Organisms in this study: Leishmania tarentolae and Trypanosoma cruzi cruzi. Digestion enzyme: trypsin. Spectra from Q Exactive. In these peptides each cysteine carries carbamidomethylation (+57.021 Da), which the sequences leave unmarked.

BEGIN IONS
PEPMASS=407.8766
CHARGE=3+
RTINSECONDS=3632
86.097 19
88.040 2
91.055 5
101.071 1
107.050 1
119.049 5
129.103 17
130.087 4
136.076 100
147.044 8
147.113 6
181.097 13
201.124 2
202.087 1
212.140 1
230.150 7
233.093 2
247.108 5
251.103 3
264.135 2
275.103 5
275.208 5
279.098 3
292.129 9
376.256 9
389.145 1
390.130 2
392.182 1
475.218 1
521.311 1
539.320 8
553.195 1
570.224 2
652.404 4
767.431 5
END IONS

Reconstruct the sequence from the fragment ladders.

The neutral mass calculated from the precursor m/z 407.8766 and charge 3+ is 1220.608 Da.

The y series is read from the C-terminus and starts from water plus a proton (19.018):
y1 147.113: +128.095 = K
y2 275.208: +128.095 = K
y3 376.256: +101.048 = T
y4 539.320: +163.064 = Y
y5 652.404: +113.084 = L/I
y6 767.431: +115.027 = D
Going from the last y ion to the whole peptide (MH+): 454.18 = an open gap

b series from the N-terminal end, starting value H+ (1.007):
b2 292.129: +291.122 = a mass that would fit Q + Y
b4 570.224: +278.095 = a mass that would fit D + Y, or F + M, or M + M(+15.99)

Given the precursor mass, the b ion at 292.129 and the y ion at 767.431 break bonds that are 163.06 apart: Y

Sequence with mass gaps: {291.122}YDLYTKK. Each L may be isoleucine.

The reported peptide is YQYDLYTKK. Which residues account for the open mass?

The gap of 291.122 is YQ, calculated 291.122.
Calculated mass 1220.608 Da; observed 1220.608 Da.

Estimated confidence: 0.99
Fragment ions: [(136.076, "imm. Y"), (86.097, "imm. L/I"), (129.103, "y1-H2O"), (292.129, "b2"), (376.256, "y3"), (539.320, "y4"), (230.150, "int. TK"), (147.113, "y1"), (275.208, "y2"), (275.103, "b2-NH3"), (767.431, "y6"), (652.404, "y5"), (130.087, "y1-NH3"), (279.098, "int. YD"), (251.103, "int. YD-CO"), (88.040, "imm. D"), (264.135, "a2"), (570.224, "b4"), (392.182, "int. YDL"), (212.140, "int. TK-H2O"), (101.071, "imm. Q"), (521.311, "y4-H2O"), (553.195, "b4-NH3")]